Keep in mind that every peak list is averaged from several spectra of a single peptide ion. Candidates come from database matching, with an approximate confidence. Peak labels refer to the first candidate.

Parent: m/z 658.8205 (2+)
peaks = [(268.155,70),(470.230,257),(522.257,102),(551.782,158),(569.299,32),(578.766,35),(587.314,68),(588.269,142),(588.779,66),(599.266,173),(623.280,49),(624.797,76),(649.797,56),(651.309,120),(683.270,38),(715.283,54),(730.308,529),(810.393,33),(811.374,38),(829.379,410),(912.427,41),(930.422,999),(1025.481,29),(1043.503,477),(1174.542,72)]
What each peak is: [(470.23, "y4"), (522.26, "y9++"), (569.30, "b6-H2O"), (578.77, "y10-H2O++"), (587.31, "b6"), (599.27, "y5"), (649.80, "prec-H2O++"), (730.31, "y6"), (811.37, "y7-H2O"), (829.38, "y7"), (930.42, "y8"), (1025.48, "y9-H2O"), (1043.50, "y9"), (1174.54, "y10")]
Interpretation: AAMLTVMEHGEK
Reliability: confident
Lower-ranked matches: none
Monoisotopic mass: 1315.6264 Da
Intensity explained: 79%
Stretches of unproven order: H9-K12

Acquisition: This one is from Zea mays. Precursors were fragmented using CID.